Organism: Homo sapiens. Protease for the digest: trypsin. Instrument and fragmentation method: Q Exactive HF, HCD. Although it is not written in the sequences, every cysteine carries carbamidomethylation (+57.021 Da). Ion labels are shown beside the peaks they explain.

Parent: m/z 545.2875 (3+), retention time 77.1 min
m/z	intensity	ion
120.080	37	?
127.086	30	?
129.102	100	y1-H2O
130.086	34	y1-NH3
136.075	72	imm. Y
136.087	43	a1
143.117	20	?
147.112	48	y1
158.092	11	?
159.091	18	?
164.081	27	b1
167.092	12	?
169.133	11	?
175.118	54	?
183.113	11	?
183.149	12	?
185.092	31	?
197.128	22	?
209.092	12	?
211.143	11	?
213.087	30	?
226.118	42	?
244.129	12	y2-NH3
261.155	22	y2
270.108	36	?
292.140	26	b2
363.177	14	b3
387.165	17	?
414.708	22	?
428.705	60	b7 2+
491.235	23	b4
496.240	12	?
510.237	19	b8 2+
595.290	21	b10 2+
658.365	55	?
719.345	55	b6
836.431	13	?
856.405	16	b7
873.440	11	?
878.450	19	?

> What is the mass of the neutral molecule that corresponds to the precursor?
The neutral mass is 1632.841 Da, from (m/z − 1.00728) × 3.

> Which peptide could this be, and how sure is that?
[Delta:H(2)C(2)]-HQAQIDHYLGLANK (0.90)